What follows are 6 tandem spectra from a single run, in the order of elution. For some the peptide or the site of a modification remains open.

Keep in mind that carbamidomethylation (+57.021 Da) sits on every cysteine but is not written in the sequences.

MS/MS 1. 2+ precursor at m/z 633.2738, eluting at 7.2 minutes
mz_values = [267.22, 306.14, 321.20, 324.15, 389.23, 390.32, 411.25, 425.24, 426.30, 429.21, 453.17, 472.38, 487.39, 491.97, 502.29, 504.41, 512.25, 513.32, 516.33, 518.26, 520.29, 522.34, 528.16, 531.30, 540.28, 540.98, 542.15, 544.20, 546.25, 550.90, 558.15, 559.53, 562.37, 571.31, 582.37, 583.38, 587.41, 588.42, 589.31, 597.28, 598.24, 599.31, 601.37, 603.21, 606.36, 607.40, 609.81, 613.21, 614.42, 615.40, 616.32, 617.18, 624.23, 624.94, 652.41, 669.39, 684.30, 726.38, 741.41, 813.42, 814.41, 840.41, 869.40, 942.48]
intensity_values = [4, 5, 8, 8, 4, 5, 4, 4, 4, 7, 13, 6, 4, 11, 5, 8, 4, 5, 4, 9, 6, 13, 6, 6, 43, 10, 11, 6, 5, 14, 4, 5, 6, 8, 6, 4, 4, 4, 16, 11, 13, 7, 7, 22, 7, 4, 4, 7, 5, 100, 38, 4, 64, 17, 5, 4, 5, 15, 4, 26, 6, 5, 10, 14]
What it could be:
  GQ[Deamidated]HESGSGKSSGF: 95%
Mods: deamidation on Q2; Share of listed intensity explained: 39%; Species: Homo sapiens
Peak annotations: y6 (582.37), y7 (669.39), y8 (726.38), y9 (813.42), y10 (942.48), b3 (324.15), b4 (453.17), b5 (540.28), b6 (597.28), b7 (684.30), b8 (741.41), b9 (869.40), b12(2+) (550.90), y7-NH3 (652.41), b3-H2O (306.14), a4 (425.24), a5 (512.25), b11(2+) or b5-H2O (522.34), p-H2O(2+) (624.23), y9 iso1 (814.41)

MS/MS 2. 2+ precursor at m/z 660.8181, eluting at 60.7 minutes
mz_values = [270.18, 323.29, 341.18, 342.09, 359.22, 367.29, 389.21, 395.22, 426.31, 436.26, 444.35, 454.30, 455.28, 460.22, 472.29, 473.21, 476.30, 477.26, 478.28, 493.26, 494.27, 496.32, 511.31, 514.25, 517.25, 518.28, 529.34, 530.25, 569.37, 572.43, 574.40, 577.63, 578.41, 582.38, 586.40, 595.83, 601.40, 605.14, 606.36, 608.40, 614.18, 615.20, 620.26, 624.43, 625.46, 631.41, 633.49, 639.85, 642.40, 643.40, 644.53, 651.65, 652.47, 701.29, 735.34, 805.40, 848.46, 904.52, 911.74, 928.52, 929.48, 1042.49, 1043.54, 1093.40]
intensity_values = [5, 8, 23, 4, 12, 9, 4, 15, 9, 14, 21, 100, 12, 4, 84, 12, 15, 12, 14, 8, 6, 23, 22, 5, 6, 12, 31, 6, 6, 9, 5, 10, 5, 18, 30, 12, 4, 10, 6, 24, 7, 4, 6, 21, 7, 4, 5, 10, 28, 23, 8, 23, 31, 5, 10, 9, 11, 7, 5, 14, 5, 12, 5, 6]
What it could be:
  INNMLDKVNEM: 99%
Mods: none; Share of listed intensity explained: 15%; Species: Homo sapiens
Peak annotations: y5 (620.26), y6 (735.34), y7 (848.46), y9 (1093.40), b5 (586.40), b6 (701.29), b8 (928.52), b9 (1042.49), b5-NH3 (569.37), p-H2O(2+) (651.65), b8 iso1 (929.48), b9 iso1 (1043.54)

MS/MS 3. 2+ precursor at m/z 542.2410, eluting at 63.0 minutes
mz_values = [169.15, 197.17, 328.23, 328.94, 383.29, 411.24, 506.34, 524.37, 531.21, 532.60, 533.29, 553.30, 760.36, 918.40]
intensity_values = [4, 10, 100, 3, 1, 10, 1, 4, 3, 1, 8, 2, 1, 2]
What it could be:
  TGWGETQGTF: 90%
Mods: none; Share of listed intensity explained: 77%
Peak annotations: y5 (553.30), b5 (531.21), b7 (760.36), b9 (918.40), b3-NH3 (328.23), p-H2O(2+) (533.29)

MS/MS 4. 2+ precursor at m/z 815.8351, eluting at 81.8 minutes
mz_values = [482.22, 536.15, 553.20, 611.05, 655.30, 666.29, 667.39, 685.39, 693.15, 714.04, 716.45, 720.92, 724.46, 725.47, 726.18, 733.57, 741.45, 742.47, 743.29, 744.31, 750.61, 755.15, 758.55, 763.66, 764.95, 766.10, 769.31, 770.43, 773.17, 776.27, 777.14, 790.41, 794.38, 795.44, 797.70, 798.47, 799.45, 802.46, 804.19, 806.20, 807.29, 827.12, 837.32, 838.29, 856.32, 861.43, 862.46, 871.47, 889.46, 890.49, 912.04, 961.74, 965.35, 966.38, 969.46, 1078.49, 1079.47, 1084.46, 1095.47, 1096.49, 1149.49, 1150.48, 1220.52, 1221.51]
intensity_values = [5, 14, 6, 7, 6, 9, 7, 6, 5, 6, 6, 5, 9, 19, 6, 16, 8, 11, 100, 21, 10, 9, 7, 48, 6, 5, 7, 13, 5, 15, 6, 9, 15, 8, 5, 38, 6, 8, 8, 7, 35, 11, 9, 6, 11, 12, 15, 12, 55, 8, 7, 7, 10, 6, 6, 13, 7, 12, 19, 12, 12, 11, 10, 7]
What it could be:
  CQCSPGFQLAANN[Deamidated]Y: 50%
  CQCSPGFQLAAN[Deamidated]NY: 35%
The peaks do not settle the modification site.
Species: Homo sapiens
Peak annotations (best match): y4 (482.22), y5 (553.20), y6 (666.29), y7 (794.38), y10 (1095.47), b4 (536.15), b7 (837.32), b8 (965.35), b9 (1078.49), b10 (1149.49), b11 (1220.52), p-H2O(2+) (807.29), y7 iso1 (795.44), b7 iso1 (838.29), b8 iso1 (966.38), b9 iso1 (1079.47), y10 iso1 (1096.49), b10 iso1 (1150.48), b11 iso1 (1221.51)

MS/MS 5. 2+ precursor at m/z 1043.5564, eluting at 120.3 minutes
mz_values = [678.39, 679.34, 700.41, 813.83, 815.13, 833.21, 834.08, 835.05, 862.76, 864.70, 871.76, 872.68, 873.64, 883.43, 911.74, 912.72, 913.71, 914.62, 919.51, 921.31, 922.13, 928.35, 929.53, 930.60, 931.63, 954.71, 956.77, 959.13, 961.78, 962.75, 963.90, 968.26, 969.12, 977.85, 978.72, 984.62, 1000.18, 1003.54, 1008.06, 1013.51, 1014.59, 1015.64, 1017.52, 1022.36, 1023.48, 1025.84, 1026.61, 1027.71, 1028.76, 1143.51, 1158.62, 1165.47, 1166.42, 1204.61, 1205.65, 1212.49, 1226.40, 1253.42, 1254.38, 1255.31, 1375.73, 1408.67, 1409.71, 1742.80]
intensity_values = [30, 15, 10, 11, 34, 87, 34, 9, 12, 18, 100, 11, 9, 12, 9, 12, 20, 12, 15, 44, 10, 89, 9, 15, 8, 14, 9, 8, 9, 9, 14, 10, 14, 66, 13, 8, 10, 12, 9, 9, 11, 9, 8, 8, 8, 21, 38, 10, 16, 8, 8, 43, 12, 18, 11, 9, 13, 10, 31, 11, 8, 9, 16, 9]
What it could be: no peptide assigned

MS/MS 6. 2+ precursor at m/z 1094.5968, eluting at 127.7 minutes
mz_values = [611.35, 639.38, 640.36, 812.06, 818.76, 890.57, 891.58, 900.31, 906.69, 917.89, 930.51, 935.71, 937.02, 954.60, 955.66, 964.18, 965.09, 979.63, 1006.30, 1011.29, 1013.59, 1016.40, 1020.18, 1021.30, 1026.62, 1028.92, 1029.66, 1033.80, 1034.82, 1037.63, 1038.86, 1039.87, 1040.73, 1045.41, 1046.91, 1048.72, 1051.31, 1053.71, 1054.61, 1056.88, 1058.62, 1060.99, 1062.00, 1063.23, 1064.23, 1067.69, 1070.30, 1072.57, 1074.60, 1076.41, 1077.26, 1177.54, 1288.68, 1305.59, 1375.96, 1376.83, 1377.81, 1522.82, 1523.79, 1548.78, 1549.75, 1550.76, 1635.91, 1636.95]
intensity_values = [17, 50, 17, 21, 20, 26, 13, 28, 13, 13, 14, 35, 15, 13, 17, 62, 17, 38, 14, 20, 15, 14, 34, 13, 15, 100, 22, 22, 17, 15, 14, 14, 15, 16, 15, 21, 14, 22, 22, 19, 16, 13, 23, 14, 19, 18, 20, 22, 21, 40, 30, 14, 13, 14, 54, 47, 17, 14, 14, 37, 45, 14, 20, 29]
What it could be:
  NRTGPLPPGPPPEIVIYQEL isolated at M+1: 90%
Mods: none; Share of listed intensity explained: 25%; Species: Homo sapiens
Peak annotations: y14 (1548.78), b6 (639.38), b9 (890.57), b15 (1522.82), b16 (1635.91), b18(2+) (964.18), b19(2+) (1028.92), a6 (611.35), b6 iso1 (640.36), b9 iso1 (891.58), b15 iso1 (1523.79)

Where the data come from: The biological source of the sample is Homo sapiens. Sample conditions: method: Orbitrap Fusion Lumos, chymotrypsin digest, CID. enzyme=chymotrypsin. Fragment ions were generated by CID. Expect fragment mass errors of up to 0.5 m/z.